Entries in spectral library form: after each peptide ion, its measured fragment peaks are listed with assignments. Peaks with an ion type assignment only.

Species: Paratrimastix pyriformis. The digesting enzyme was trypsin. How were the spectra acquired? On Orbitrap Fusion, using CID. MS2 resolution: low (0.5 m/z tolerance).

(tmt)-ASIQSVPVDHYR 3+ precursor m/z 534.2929
315.28  7.8 b4^2
358.78  10.0 b5^2
388.24  3.1 b2
393.83  73.7 y6^2
399.30  15.4 b6-H2O^2 or y10-H2O^3
443.37  3.8 y7^2
475.19  3.2 y3
501.42  12.3 b3
502.45  1.7 b3 M+1
528.27  4.4 precursor-H2O^3
590.30  5.5 y4
629.34  8.1 b4
630.31  1.7 b4 M+1
689.24  3.7 y5
716.56  22.8 b5
786.35  100.0 y6
787.49  21.2 y6 M+1
797.43  4.5 b6-H2O
815.48  24.4 b6
816.67  4.1 b6 M+1
972.51  2.8 y8
How sure: confident, 99%

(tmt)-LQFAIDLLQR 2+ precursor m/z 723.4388
286.24  3.5 y2-NH3
315.39  5.1 a1
343.36  13.2 b1
471.35  11.6 b2
512.31  3.0 y4-NH3
529.38  90.8 y4
530.49  5.5 y4 M+1
618.44  10.8 b3
644.29  5.8 y5
689.30  15.8 b4
714.65  11.7 precursor-H2O^2
757.48  3.6 y6
802.54  10.3 b5
828.53  8.2 y7
917.66  100.0 b6
975.67  15.7 y8
1030.69  14.0 b7
1086.59  4.7 y9-NH3
1103.64  16.7 y9
1143.79  9.5 b8
1271.87  9.0 b9
How sure: confident, 99%

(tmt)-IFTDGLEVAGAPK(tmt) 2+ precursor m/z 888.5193
315.35  7.3 a1
343.30  14.4 b1
376.42  9.8 y1
473.33  100.0 y2
474.45  31.9 y2 M+1
490.43  9.3 b2
544.44  6.7 y3
601.32  27.4 y4
602.37  11.2 y4 M+1
672.48  34.8 y5
673.41  14.0 y5 M+1
706.36  86.4 b4
707.37  46.2 b4 M+1
763.37  8.9 b5
771.49  19.5 y6
772.53  10.3 y6 M+1
876.44  13.2 b6
1005.58  21.2 b7
1070.68  46.6 y9
1104.68  24.0 b8
1175.75  18.6 b9
1232.82  7.8 b10
1286.82  7.7 y11
1303.85  27.1 b11
1433.92  9.2 y12
How sure: confident, 99%

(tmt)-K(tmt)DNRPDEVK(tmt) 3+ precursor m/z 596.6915
376.31  3.4 y1
475.36  2.6 y2
487.00  12.3 y6^2 or b4^2
544.11  100.0 y7^2
591.06  13.2 precursor-H2O^3
604.34  8.2 y3
605.41  4.1 y3 M+1
657.66  3.4 b7^2
702.43  38.2 b2
703.61  18.0 b2 M+1
How sure: confident, 99%

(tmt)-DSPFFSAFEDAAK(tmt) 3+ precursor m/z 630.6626
376.39  68.3 y1
377.44  12.2 y1 M+1
447.25  66.3 y2
448.37  9.5 y2 M+1
455.30  2.9 y6^2
491.32  13.2 b7^2
500.25  2.7 y3-H2O
518.28  16.7 y3
519.38  3.9 y3 M+1
564.94  29.5 b8^2
615.37  3.6 y4-H2O
676.20  6.5 b4
687.10  21.2 b10^2
722.68  98.2 b11^2
744.40  2.7 y5-H2O
758.18  100.0 b12^2
762.37  6.5 y5
823.34  8.1 b5
824.46  3.9 b5 M+1
909.43  3.8 y6
910.37  4.8 b6
981.48  12.2 b7
982.53  7.8 b7 M+1
How sure: confident, 99%

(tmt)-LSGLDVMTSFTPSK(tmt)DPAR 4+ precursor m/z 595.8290
343.27  14.7 y3 or b1
408.03  26.6 b6^2 or y5^2
479.57  11.2 y11^3
551.02  64.8 y8^2
556.21  4.4 y13^3
624.80  71.1 y9^2
668.27  56.5 y10^2
715.36  30.3 b5
716.43  17.7 b5 M+1
718.86  100.0 y11^2
814.43  27.6 b6
945.47  4.2 b7
How sure: confident, 99%